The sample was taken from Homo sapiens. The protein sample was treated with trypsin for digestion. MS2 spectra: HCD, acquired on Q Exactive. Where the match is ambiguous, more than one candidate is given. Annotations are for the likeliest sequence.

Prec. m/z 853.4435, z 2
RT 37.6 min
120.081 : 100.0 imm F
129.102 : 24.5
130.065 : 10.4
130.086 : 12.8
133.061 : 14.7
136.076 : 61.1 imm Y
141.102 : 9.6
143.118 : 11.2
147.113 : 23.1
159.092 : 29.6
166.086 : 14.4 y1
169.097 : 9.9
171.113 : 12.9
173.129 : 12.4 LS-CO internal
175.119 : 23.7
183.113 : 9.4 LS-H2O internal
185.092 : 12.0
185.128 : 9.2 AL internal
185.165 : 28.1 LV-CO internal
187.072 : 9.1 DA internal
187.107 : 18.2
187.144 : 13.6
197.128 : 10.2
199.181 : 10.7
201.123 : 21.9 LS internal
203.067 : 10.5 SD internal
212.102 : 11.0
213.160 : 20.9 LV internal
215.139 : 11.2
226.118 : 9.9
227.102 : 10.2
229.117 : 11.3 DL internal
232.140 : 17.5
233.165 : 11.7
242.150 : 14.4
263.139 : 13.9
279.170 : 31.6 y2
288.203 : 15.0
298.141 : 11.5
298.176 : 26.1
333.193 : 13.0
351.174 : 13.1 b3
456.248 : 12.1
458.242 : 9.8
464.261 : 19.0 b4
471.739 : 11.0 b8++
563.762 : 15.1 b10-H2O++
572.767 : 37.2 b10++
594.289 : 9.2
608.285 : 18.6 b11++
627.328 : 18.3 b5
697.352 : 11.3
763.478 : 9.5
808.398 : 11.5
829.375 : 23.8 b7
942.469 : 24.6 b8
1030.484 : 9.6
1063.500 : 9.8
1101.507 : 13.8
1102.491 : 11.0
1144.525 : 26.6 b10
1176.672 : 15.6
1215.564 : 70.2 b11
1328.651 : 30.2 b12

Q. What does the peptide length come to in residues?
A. 15 residues.

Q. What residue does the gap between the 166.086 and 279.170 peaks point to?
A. Spacing 113.084 -> leucine or isoleucine (L/I), residue mass 113.084.

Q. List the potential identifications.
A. {"VNHLYSDLSDALVIF": "high"}

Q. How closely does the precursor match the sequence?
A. With a calculated m/z of 853.4434, the error comes to +0.1 ppm.

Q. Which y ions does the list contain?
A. y1 and y2.

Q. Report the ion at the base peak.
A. You are looking at imm F at m/z 120.081, which corresponds to the immonium ion of phenylalanine.